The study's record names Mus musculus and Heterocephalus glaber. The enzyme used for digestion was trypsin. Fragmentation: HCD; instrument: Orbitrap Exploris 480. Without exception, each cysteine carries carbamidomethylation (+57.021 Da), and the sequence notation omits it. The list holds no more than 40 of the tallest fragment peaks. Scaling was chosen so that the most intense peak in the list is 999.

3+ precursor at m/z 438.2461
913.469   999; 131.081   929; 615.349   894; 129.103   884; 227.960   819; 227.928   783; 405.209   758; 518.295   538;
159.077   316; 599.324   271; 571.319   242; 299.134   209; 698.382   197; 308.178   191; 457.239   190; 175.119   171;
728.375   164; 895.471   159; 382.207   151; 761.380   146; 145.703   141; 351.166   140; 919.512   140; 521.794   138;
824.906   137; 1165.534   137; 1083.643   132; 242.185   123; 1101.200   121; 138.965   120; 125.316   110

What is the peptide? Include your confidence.
- SALKPNSPLTER (secure)

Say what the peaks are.
131.081 a2, 159.077 b2, 175.119 y1, 242.185 int. LK, 299.134 int. PNS, 308.178 y5++, 405.209 y3, 457.239 y8++, 518.295 y4, 615.349 y5, 698.382 b7, 895.471 y8-H2O, 913.469 y8

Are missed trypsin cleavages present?
None present.

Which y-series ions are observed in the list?
y1, y3, y4, y5 and y8.

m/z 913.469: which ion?
Peak m/z 913.469 -> y8: the last 8 residues (PNSPLTER), charge 1+.